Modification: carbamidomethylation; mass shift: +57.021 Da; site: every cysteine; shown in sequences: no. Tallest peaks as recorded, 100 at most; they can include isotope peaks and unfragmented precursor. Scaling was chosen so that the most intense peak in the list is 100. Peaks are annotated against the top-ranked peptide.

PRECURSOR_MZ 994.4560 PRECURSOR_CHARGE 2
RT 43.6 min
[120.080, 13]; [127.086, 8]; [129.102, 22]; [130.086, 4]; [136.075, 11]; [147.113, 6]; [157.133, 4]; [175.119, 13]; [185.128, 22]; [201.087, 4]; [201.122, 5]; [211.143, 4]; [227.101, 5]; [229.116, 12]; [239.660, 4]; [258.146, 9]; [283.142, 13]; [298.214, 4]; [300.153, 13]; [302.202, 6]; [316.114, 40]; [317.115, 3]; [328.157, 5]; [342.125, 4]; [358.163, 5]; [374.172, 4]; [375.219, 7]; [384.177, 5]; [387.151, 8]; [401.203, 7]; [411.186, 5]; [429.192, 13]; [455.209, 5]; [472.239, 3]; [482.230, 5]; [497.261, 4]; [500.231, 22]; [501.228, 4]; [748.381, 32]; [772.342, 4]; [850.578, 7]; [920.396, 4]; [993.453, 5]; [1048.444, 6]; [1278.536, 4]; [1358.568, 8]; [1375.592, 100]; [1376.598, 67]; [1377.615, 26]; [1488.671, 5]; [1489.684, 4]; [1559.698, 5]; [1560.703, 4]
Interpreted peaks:
157.133: int(IA-CO)
175.119: y1
185.128: int(IA)
201.087: b2
201.122: int(DI-CO)
211.143: int(LP)
229.116: int(DI)
300.153: int(DIA)
316.114: b3
317.115: b3 13C
387.151: int(EEQ)
401.203: a4
411.186: b4-H2O
429.192: b4
472.239: a5
482.230: b5-H2O
500.231: b5
772.342: y7-H2O
1048.444: y9
1278.536: y11
1358.568: y12-NH3
1375.592: y12
1376.598: y12 13C
1488.671: y13
1489.684: y13 13C
1559.698: y14
1560.703: y14 13C
Assignment: AEDIALPTEEEEQSEAAR (prob. 0.90)
Precursor mass error: -2.2 ppm
Intensity explained: 64%
Bond coverage: 8 of 17
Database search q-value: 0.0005
Organism: Phaeodactylum tricornutum
Residues the ladder does not order: A1-E2, T8-E9, E10-A17

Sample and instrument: Origin (species): Phaeodactylum tricornutum. Experimental condition: strain: Pt1 CCMP2561; material: cells; time: 7 days. Digestion enzyme: trypsin. The fragmentation method was HCD, and the measurements were made on Q Exactive HF.